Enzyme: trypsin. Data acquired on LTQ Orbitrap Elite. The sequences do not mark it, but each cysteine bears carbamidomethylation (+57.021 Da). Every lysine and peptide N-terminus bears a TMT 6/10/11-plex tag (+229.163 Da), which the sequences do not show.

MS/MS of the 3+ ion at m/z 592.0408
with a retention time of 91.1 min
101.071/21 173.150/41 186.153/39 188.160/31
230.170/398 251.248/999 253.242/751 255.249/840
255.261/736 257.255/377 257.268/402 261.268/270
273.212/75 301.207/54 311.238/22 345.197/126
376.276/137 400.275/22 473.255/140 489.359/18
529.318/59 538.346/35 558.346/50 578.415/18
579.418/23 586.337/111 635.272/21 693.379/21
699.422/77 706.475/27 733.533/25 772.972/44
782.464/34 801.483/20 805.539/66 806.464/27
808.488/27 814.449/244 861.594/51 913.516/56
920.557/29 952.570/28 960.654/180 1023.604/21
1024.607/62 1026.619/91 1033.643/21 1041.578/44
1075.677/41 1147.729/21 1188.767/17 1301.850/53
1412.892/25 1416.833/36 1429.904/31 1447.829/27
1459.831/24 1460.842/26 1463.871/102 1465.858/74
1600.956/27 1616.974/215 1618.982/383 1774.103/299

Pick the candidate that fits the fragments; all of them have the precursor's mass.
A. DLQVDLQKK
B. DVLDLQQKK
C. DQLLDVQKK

Option C, DQLLDVQKK. Per candidate, the matched b and y ions number 9 for A, 7 for B and 16 for C.

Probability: 0.99
Fragment assignments:
101.071 immonium Q
230.170 tag ion
345.197 b1
376.276 y1
473.255 b2
538.346 y5^2
558.346 a3
586.337 b3
699.422 b4
733.533 y2
814.449 b5
861.594 y3
913.516 b6
960.654 y4
1041.578 b7
1075.677 y5
1188.767 y6
1301.850 y7
1412.892 y8-NH3
1429.904 y8
1774.103 parent